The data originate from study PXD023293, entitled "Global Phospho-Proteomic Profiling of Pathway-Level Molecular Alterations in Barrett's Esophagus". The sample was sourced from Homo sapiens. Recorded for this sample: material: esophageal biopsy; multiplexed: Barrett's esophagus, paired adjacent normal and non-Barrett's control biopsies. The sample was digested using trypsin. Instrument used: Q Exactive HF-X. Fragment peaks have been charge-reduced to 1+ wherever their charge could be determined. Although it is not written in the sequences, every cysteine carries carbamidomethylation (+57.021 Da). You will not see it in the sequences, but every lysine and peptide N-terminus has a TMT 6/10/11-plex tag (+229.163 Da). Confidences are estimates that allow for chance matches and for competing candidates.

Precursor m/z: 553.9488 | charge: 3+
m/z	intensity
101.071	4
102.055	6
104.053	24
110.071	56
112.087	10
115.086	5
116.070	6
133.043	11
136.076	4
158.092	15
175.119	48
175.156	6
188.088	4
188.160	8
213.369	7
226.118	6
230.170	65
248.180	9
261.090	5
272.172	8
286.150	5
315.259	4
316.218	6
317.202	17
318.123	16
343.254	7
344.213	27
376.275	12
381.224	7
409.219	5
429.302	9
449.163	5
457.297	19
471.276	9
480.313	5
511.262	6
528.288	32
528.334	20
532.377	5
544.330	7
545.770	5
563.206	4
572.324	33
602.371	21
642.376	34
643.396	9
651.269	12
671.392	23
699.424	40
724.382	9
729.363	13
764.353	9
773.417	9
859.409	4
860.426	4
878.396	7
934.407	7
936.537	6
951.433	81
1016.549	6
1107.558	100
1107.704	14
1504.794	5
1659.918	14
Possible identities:
1) SPGTVMESNPQQR (99%)
Mods: only the fixed ones
Formula: C65[13C]4H115N20[15N]O24S
Monoisotopic mass: 1658.8249 Da
Mass error: -0.2 ppm
Intensity explained: 33%
Source protein: Microtubule-associated serine/threonine-protein kinase 4 (MAST4, O15021)
Position in protein: 1909-1921
Peaks accounted for: immonium Q at 101.071; immonium E at 102.055; immonium M at 104.053; immonium R-NH3 at 112.087; y1-NH3 at 158.092; y1 at 175.119; tag ion at 230.170; y2-NH3 at 286.150; b1 at 317.202; b3 at 471.276; y4-NH3 at 511.262; y4 at 528.288; a4 at 544.330; b4 at 572.324; a5 at 643.396; b5 at 671.392; y6 at 729.363